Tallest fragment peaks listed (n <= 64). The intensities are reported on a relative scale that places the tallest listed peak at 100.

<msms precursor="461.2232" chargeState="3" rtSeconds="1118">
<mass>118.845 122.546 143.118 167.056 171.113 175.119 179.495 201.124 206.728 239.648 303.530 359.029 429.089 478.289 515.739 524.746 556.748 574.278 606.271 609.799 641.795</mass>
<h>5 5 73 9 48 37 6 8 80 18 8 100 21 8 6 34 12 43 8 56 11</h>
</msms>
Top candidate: VAVENM[Oxidation]EDFRR, 99%
Mods: oxidation on M6
Calculated monoisotopic mass: 1380.6456 Da
Error: +1.6 ppm
Bond coverage: 5 of 10
Neutral mass: 1380.648 Da
Residues the ladder does not order: E4-D8, F9-R10
Interpreted peaks: 143.118 a2+, 171.113 b2+, 175.119 y1+, 239.648 y3++, 478.289 y3+, 524.746 y8-CH4SO++, 556.748 y8++, 574.278 y9-CH4SO++, 606.271 y9++, 609.799 y10-CH4SO++, 641.795 y10++

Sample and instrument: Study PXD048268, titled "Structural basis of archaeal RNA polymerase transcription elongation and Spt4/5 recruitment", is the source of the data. The material is from Pyrococcus furiosus. Recorded for this sample: strain: HisOnly; material: His-tag affinity eluate from cell lysate; genotype: plasmid expressing 6xHis-tag only; treatment: pulldown bait: His-tag only (control); time: 12 hours growth; medium: half-strength SME with yeast extract, peptone, pyruvate; setting: 95 °C, anaerobic. The protease here was trypsin. MS used: Q Exactive HF.